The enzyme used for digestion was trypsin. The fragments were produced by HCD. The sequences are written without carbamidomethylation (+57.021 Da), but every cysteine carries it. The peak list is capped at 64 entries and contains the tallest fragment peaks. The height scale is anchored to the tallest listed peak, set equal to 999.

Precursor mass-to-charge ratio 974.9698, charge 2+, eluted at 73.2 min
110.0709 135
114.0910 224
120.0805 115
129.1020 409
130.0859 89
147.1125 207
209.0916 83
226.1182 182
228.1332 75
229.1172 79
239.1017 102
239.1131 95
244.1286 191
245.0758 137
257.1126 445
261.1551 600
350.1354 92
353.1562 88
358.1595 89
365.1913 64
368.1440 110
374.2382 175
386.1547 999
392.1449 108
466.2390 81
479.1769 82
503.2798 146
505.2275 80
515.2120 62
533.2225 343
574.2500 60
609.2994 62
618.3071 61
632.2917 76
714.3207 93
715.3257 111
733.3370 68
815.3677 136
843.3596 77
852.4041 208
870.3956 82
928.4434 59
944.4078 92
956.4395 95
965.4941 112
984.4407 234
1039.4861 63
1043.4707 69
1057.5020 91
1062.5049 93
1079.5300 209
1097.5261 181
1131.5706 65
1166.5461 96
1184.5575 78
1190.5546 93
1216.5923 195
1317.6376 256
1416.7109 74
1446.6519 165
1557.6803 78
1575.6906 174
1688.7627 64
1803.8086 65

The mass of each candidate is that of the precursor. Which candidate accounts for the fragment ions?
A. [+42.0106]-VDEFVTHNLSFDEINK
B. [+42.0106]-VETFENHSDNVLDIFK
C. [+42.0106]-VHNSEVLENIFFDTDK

[+42.0106]-VDEFVTHNLSFDEINK (A). How many b and y ions match? 23 for A, 2 for B and 1 for C.

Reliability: confident, 99%
Explained peaks: 386.1547 (b3); 261.1551 (y2); 257.1126 (b2); 129.1020 (y1-H2O); 533.2225 (b4); 1317.6376 (y11); 984.4407 (b8); 114.0910 (a1); 1079.5300 (y9); 852.4041 (y7); 147.1125 (y1); 1216.5923 (y10); 244.1286 (y2-NH3); 1097.5261 (b9); 374.2382 (y3); 1575.6906 (b13); 1446.6519 (b12); 503.2798 (y4); 245.0758 (int DE); 110.0709 (immonium H); 120.0805 (immonium F); 965.4941 (y8); 715.3257 (b6-H2O); 368.1440 (b3-H2O); 392.1449 (int DEF); 239.1017 (b2-H2O); 1166.5461 (b10-H2O); 956.4395 (a8); 239.1131 (int TH); 1062.5049 (y9-NH3); 350.1354 (int SFD); 358.1595 (a3); 130.0859 (y1-NH3); 353.1562 (int THN); 479.1769 (int SFDE); 870.3956 (b7); 466.2390 (int THNL); 505.2275 (a4); 229.1172 (a2); 1557.6803 (b13-H2O); 1184.5575 (b10); 632.2917 (b5); 228.1332 (int NL); 1416.7109 (y12); 733.3370 (b6); 1688.7627 (b14); 365.1913 (int HNL); 515.2120 (b4-H2O); 618.3071 (y5)